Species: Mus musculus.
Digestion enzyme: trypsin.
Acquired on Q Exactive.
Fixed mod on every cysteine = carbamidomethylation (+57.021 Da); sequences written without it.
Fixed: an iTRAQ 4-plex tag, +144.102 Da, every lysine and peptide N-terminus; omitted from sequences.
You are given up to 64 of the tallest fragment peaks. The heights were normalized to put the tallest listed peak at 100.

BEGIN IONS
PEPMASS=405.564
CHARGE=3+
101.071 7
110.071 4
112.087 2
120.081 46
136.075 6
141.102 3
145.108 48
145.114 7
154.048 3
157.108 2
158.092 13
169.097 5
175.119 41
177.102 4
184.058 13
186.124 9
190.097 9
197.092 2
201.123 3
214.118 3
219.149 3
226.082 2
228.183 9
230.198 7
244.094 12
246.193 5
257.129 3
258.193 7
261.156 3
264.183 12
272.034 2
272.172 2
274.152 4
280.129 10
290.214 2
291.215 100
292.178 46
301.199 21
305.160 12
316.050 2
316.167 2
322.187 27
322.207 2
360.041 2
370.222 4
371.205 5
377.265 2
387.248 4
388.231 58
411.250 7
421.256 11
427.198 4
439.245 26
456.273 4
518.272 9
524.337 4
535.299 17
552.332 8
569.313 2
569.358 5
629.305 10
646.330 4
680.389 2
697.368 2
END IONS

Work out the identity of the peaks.
101.071 imm(Q), 112.087 imm(R-17), 120.081 imm(F), 145.108 intact tag, 157.108 y1-18, 158.092 y1-17, 175.119 y1, 264.183 a1, 292.178 b1, 305.160 y2-17, 322.187 y2, 411.250 a2, 421.256 y3, 439.245 b2, 518.272 y4-17, 524.337 a3, 535.299 y4, 552.332 b3, 646.330 y5-17, 680.389 b4

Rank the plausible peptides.
FFIQNVFR 99%

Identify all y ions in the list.
y1, y2, y3 and y4.